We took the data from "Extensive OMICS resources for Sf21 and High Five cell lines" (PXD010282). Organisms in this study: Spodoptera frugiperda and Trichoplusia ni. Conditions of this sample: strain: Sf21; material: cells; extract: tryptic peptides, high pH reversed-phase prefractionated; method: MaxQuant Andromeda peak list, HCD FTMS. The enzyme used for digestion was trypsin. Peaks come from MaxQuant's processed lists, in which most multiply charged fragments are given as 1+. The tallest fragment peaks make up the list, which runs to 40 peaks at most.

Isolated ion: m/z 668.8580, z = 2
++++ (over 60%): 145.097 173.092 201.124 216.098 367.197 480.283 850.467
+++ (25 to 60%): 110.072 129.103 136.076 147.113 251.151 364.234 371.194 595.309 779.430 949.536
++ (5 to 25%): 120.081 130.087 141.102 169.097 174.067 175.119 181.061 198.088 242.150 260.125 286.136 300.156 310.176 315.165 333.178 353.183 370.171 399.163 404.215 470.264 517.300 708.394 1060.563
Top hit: TASQVAALDIGYK
Probability correct: 99%
Modified residues: none | Explained intensity: 71% | Cleavages seen: 11 of 12 | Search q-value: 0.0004 | Order taken from the database: T1-A2
Explained peaks:
* 147.11 = y1
* 310.18 = y2
* 367.20 = y3
* 480.28 = y4
* 595.31 = y5
* 708.39 = y6
* 779.43 = y7
* 850.47 = y8
* 949.54 = y9
* 173.09 = b2
* 260.13 = b3
* 129.10 = y1-18
* 130.09 = y1-17
* 1060.56 = y10-17
* 370.17 = b4-18
* 145.10 = a2
* 198.09 = internal-SQ-18
* 216.10 = internal-SQ
* 242.15 = internal-VAA
* 300.16 = internal-ALD
* 315.17 = internal-SQV
* 371.19 = internal-AALD
* 136.08 = Imm-Y